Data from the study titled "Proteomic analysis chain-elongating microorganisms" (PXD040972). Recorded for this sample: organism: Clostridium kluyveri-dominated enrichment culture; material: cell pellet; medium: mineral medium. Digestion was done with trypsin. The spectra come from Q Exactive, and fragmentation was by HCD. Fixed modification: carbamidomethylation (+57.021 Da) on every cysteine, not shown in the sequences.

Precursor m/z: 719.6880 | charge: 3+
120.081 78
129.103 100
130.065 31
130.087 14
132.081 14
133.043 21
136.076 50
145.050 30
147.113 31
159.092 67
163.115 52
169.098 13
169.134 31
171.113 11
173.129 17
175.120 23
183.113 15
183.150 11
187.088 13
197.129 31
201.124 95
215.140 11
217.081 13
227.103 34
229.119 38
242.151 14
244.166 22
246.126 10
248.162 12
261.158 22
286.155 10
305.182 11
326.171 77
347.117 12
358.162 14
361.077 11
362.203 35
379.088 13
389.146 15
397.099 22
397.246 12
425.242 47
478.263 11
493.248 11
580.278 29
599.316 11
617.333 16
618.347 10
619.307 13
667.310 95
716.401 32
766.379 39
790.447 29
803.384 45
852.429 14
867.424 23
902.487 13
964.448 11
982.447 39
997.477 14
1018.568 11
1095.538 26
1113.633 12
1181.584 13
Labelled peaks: {"y1 +K": 147.113, "y2 +T": 248.162, "y3 +G": 305.182, "y4 +G": 362.203, "y5 +M": 493.248, "y6 +S": 580.278, "y7 +S": 667.310, "y8 +V": 766.379, "y9 +T": 867.424, "y10 +D": 982.447, "y11 +L": 1095.538, "b5": 617.333, "b6 +V": 716.401, "b7 +W": 902.487, "y1-H2O": 129.103, "y1-NH3": 130.087, "y10-H2O": 964.448, "b5-H2O": 599.316, "int PEV": 326.171, "int PEVV": 425.242, "immonium C(cam)": 133.043, "immonium Y": 136.076, "immonium W": 159.092}
Proposed sequence: KYPEVVWCLDTVSSMGGTK
Certainty: good
Mods: only the fixed ones; Elemental formula: C95H149N23O30S2; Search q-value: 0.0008